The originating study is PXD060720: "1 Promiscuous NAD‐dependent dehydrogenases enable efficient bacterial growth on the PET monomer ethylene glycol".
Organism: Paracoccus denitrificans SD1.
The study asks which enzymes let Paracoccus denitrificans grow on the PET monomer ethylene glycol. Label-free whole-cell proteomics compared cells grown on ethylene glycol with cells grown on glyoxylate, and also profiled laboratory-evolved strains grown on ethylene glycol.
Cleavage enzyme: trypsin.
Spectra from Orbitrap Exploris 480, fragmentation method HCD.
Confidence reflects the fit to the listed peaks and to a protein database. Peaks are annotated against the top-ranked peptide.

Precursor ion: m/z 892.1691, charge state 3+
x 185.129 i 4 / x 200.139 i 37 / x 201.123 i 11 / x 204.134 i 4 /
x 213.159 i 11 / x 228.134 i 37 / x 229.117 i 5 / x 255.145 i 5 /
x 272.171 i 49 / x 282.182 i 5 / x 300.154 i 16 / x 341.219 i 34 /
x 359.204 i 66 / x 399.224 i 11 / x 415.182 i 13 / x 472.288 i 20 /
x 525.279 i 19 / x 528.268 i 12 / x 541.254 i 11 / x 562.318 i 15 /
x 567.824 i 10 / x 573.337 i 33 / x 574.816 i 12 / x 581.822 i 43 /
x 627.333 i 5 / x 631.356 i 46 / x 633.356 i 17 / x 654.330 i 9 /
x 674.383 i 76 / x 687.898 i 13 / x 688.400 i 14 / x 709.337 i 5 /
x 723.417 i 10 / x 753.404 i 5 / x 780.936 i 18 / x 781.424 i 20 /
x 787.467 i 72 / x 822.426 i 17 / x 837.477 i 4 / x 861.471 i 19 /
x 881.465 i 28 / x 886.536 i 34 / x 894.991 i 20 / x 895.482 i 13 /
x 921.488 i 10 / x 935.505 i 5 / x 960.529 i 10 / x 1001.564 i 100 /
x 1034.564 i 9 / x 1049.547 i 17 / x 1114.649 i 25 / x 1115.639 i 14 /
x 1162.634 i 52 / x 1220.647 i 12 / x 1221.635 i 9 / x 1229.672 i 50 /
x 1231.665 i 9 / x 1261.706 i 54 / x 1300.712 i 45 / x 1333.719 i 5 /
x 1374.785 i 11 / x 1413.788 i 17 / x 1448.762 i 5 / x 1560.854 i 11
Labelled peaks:
- 272.171: y2
- 359.204: y3
- 472.288: y4
- 573.337: y5
- 674.383: y6
- 787.467: y7
- 886.536: y8
- 1001.564: y9
- 1114.649: y10
- 1229.672: y11
- 1300.712: y12
- 1413.788: y13
- 228.134: b2
- 341.219: b3
- 753.404: b7
- 881.465: b8
- 1049.547: b10
- 525.279: b10^2
- 1162.634: b11
- 581.822: b11^2
- 1261.706: b12
- 631.356: b12^2
- 1374.785: b13
- 687.898: b13^2
- 723.417: b14^2
- 1560.854: b15
- 780.936: b15^2
- 837.477: b16^2
- 894.991: b17^2
- 255.145: y2-NH3
- 200.139: a2
- 185.129: int. AL
- 201.123: int. LS
- 213.159: int. LV
- 229.117: int. DI
- 282.182: int. PAL
- 300.154: int. LAD
- 399.224: int. VLAD
- 415.182: int. ADID
- 688.400: b13^2 isotope
Candidate peptides:
- NLIGAFHQPALVLADIDVLTTLSPR (prob. 99%)
Formula: C122H200N32O35 | Calculated mass: 2673.4854 Da | Explained intensity: 82% | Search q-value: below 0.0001 | Protein's organism: Paracoccus denitrificans | Neutral mass: 2673.485 Da | Order not fixed by the main ion series: N1-L2, G4-H7, P9-A10, P24-R25